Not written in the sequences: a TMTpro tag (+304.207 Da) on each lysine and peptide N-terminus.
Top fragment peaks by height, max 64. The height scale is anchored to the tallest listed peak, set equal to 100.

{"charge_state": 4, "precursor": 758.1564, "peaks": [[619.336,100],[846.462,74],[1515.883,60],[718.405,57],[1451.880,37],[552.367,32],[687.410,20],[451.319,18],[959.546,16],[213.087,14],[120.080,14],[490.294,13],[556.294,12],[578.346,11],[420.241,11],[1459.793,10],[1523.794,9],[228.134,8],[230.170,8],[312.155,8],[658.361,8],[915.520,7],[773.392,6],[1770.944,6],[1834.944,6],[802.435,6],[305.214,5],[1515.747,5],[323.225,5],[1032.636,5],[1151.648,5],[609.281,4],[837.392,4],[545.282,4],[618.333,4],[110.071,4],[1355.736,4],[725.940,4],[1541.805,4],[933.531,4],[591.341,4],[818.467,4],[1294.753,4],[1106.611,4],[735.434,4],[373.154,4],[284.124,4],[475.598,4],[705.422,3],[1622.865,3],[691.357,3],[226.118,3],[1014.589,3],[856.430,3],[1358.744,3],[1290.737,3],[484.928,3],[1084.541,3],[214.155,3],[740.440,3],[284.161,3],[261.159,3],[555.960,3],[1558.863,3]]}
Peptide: GGAEVQIFAPDVPQM(+15.99)HVIDH(+15.99)TK
Assignment confidence: 0.65
Could also be: GGAEVQIFAPDVP(+15.99)QMHVIDH(+15.99)TK, probability 0.20; none of these, probability 0.15
Measured neutral mass: 3028.596 Da
Peak identities (best match): 619.336 is b4+; 846.462 is b6+; 718.405 is b5+; 552.367 is y2+; 687.410 is y3-H2O+; 451.319 is y1+; 959.546 is b7+; 213.087 is PD internal; 120.080 is imm F; 490.294 is b3+; 1523.794 is y10-H2O+; 228.134 is VQ internal; 312.155 is PDV internal; 915.520 is y5-H2O+; 1834.944 is y13-H2O+; 802.435 is y4-H2O+; 305.214 is whole tag; 1151.648 is y7-H2O+; 609.281 is PQM(+15.99)HV internal; 110.071 is imm H; 1541.805 is y10+; 933.531 is y5+; 591.341 is a4+; 818.467 is a6+; 1106.611 is b8+; 373.154 is PQM(+15.99) internal; 284.124 is APD internal; 705.422 is y3+; 1622.865 is y11-H2O+; 226.118 is PQ internal; 1014.589 is y6-H2O+; 261.159 is IF internal

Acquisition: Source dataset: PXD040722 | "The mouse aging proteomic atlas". The specimen is from Mus musculus. Recorded for this sample: strain: C57BL/6J; genotype: wild type; mixed in run: ages 6, 15, 24 and 30 months. Digest: trypsin. Run on Orbitrap Fusion Lumos.